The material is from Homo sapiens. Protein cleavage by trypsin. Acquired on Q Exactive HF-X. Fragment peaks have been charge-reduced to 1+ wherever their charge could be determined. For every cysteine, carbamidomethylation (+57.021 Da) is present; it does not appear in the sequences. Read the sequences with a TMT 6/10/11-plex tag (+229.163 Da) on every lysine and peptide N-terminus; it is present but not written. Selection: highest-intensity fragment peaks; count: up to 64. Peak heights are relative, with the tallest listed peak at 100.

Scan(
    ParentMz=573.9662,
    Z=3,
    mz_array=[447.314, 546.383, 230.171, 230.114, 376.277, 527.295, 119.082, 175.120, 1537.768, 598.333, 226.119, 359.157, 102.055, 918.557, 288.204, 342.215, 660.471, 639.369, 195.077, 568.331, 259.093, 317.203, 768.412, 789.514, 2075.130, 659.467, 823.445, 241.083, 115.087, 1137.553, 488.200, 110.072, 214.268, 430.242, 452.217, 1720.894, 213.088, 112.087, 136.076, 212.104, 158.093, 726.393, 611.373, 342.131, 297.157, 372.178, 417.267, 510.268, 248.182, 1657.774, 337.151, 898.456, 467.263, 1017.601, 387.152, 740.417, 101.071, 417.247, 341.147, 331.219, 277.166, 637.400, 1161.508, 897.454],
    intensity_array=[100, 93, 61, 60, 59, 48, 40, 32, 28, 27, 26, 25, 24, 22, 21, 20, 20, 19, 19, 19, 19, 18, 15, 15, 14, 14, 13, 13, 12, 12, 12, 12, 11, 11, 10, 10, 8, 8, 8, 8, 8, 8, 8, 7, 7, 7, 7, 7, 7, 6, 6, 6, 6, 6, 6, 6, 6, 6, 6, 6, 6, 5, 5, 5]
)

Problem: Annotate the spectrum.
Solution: 175.120 -> y1 +R, 430.242 -> y4 +PAS, 527.295 -> y5 +P, 598.333 -> y6 +A, 726.393 -> y7 +Q, 823.445 -> y8 +P, 317.203 -> b1 +S, 568.331 -> b4 +PPG, 639.369 -> b5 +A, 768.412 -> b6 +E, 897.454 -> b7 +E, 158.093 -> y1-NH3, 510.268 -> y5-NH3, 611.373 -> a5, 740.417 -> a6, 101.071 -> imm Q, 102.055 -> imm E, 112.087 -> imm R-NH3, 230.171 -> whole tag

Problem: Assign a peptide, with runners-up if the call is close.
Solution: SPPGAEEPQAPPASR (99%)

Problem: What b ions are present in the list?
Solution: b1, b4, b5, b6 and b7.

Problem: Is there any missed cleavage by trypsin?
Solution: Missed cleavages: none.